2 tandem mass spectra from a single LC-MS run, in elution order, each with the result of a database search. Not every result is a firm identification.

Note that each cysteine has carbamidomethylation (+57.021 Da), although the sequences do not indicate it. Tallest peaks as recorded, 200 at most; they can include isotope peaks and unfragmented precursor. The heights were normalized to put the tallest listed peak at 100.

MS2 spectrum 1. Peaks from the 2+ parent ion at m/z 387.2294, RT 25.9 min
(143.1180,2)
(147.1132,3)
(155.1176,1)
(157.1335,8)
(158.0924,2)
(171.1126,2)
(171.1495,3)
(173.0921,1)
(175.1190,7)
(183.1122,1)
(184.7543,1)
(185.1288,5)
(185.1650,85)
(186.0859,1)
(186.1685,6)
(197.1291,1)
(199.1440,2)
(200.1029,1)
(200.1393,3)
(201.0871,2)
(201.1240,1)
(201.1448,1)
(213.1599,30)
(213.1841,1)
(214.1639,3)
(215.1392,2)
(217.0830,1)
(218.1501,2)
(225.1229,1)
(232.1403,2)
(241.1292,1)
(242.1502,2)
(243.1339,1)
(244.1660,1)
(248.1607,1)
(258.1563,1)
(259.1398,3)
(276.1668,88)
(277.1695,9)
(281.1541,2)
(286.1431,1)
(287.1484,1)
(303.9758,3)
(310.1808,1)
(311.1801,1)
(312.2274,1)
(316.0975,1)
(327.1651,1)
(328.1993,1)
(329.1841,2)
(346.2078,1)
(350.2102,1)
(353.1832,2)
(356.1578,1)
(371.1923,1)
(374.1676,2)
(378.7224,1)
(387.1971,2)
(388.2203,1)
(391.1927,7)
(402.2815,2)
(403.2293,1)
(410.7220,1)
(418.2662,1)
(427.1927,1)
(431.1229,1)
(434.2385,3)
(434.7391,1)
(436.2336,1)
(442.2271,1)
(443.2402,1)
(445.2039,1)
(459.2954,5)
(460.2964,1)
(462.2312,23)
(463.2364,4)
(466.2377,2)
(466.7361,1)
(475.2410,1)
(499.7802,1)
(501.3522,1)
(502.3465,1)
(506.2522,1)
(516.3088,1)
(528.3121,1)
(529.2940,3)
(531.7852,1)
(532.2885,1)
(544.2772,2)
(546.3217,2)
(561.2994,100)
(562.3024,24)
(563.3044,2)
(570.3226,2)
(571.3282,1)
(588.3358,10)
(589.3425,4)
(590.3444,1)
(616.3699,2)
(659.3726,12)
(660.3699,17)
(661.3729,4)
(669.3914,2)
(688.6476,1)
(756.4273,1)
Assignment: LVVADTR
Probability: 95%
Mods: none
Taxon: Bos taurus
Residues whose order the peaks leave open: none
What each peak is: y1 175.1190, y2 276.1668, y3 391.1927, y4 462.2312, y5 561.2994, y5++ 281.1541, y6 660.3699, b2 213.1599, b3 312.2274, y1-NH3 158.0924, y2-H2O 258.1563, y2-NH3 259.1398, y3-NH3 374.1676, y4-NH3 445.2039, y5-NH3 544.2772, a2 185.1650, internal-VA-CO 143.1180, internal-VA 171.1126, internal-VV-CO 171.1495, internal-VV 199.1440, internal-DT 217.0830, a2 iso1 186.1685, b2 iso1 214.1639, y2 iso1 277.1695, y4 iso1 463.2364, y5 iso1 562.3024, y5 iso2 563.3044, y6 iso1 661.3729

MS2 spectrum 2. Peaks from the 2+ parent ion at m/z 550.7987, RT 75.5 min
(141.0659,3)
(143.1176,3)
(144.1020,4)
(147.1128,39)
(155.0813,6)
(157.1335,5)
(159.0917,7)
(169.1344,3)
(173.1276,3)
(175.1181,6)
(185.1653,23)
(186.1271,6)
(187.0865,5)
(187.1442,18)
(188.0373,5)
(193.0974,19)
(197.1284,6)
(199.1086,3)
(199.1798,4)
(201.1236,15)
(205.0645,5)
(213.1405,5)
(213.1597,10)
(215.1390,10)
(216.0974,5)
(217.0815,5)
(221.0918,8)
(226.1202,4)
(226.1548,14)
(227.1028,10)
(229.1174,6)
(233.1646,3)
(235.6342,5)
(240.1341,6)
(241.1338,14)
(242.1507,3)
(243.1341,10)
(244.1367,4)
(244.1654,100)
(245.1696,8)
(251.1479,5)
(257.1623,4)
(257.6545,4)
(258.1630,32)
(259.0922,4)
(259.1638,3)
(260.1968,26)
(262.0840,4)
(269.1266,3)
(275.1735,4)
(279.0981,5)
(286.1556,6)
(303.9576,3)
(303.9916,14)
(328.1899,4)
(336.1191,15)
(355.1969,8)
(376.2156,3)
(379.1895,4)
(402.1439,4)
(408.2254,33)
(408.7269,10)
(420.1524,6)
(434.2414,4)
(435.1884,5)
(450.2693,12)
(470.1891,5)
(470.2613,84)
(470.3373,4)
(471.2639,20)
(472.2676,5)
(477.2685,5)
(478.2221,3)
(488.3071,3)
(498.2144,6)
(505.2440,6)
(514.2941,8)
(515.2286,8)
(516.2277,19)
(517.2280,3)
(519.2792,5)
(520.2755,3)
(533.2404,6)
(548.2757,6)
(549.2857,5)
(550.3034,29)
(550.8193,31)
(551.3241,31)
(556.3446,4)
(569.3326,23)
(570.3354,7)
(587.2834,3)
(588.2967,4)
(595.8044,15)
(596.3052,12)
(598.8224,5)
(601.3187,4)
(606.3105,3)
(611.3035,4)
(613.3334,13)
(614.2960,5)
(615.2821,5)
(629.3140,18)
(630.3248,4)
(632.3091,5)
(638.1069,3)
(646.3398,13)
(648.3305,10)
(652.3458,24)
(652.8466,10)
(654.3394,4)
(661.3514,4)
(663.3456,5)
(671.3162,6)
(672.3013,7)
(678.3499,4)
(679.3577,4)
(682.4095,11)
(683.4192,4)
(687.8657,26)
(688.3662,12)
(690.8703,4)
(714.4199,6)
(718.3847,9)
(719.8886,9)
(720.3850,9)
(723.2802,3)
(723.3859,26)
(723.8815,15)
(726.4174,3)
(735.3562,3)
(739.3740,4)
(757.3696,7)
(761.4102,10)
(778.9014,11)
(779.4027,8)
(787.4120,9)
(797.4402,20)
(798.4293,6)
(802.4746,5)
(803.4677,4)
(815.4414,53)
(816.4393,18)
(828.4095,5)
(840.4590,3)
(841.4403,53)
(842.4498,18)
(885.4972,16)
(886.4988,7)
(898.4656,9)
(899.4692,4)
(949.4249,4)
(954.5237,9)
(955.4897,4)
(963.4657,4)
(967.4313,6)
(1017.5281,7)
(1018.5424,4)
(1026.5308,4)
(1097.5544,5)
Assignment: WVPGLSQWK
Probability: 40%
Alternatives: something unlisted - 60%
What each peak is: y1 147.1128, y4 548.2757, y6 718.3847, y7 815.4414, y7++ 408.2254, b2 286.1556, y7-H2O 797.4402, a2 258.1630, imm. W 159.0917, a2 iso1 259.1638, y7++ iso1 408.7269, y7 iso1 816.4393
Apparently also in the isolation window: GM[+15.9949]NTLVGYDLVPEPK, charge 3, m/z 550.28; its peaks: b2 205.0645, y2 244.1654, b4 420.1524, y4 470.2613, b5 533.2404, y5 569.3326, b6 632.3091, y6 682.4095, y9 1017.5281

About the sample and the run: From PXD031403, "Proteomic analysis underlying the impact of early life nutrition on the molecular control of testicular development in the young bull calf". Sample from Bos taurus. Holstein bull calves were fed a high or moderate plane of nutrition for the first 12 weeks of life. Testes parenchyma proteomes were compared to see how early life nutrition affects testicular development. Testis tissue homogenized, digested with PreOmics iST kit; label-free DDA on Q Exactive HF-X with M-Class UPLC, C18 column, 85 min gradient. The sample: material: testes parenchyma. The peptides come from proteins digested with trypsin. Acquired with HCD fragmentation.